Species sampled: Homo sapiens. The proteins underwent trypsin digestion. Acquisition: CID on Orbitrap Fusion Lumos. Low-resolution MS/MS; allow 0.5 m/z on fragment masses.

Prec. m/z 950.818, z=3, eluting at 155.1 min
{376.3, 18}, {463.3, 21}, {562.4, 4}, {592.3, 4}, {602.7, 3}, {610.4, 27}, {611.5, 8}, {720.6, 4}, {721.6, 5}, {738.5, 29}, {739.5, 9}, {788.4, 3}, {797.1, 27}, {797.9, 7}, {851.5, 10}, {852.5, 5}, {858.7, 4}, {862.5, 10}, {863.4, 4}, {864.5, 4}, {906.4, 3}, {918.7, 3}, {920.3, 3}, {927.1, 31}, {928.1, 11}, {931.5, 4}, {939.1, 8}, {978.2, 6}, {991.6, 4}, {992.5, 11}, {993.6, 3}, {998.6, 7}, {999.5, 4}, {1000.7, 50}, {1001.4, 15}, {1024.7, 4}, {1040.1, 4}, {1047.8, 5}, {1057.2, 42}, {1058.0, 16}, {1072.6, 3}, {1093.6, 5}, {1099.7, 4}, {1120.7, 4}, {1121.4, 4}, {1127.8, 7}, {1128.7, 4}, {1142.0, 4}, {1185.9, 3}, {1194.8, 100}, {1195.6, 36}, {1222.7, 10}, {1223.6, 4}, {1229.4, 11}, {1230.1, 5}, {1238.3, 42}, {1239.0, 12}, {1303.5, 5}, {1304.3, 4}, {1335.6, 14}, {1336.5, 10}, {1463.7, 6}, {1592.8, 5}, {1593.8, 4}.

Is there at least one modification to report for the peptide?
Yes, it is modified: a TMT 6/10/11-plex tag on the N-terminus and a TMT 6/10/11-plex tag on K19.

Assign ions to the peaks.
376.3 y1+, 463.3 y2+, 592.3 y3-H2O+, 610.4 y3+, 611.5 y3+ 13C, 738.5 y4+, 739.5 y4+ 13C, 797.1 b11++, 851.5 y5+, 852.5 y5+ 13C, 862.5 b12++, 864.5 b5+, 927.1 b13++, 991.6 b14-H2O++, 992.5 b6+, 993.6 b6+ 13C, 998.6 y6+, 999.5 y6+ 13C, 1000.7 b14++, 1057.2 b15++, 1093.6 b7+, 1194.8 b17++, 1222.7 b8+, 1223.6 b8+ 13C, 1229.4 b18-H2O++ or y18-NH3++, 1238.3 b18++, 1335.6 b9+, 1336.5 b9+ 13C, 1463.7 b10+, 1592.8 b11+, 1593.8 b11+ 13C

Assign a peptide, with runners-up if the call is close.
- [TMT6plex]-FMENLQTEIQEMEFLQFSK[TMT6plex] - 99%

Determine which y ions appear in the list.
y1, y2, y3, y4, y5 and y6.

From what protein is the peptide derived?
Calcium uptake protein 2, mitochondrial (MICU2, Q8IYU8), residues 255 to 273.

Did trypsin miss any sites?
No.